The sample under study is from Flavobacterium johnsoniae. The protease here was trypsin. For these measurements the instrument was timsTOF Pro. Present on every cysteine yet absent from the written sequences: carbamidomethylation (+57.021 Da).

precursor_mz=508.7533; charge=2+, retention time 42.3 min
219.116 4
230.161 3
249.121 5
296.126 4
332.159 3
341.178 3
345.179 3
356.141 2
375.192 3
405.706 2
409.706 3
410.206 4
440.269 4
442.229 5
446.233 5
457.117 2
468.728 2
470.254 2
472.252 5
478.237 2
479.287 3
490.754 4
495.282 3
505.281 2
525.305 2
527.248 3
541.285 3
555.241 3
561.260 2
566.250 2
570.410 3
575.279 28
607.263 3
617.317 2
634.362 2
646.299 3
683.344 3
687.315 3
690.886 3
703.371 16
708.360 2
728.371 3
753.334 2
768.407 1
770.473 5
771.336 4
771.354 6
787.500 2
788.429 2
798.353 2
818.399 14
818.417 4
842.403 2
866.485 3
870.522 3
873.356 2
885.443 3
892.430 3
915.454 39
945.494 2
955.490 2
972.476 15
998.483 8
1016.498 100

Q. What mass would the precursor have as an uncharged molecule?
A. 1015.492 Da, found by subtracting 1.00728 from the m/z and multiplying the difference by 2.

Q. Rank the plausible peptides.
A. TPDKEAEAR
Confidence: 0.99

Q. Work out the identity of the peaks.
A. 296.126 is b3-H2O; 375.192 is y3; 409.706 is y7^2; 442.229 is b4; 446.233 is y4; 575.279 is y5; 703.371 is y6; 753.334 is b7-H2O; 771.354 is b7; 818.399 is y7; 842.403 is b8; 915.454 is y8; 1016.498 is p

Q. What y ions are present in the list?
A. y3, y4, y5, y6, y7 and y8.

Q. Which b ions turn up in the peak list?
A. b4, b7 and b8.

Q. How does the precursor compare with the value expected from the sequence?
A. The mass error is -1.4 ppm, as the calculated m/z is 508.7540.

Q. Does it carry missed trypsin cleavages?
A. 1 missed: after K4.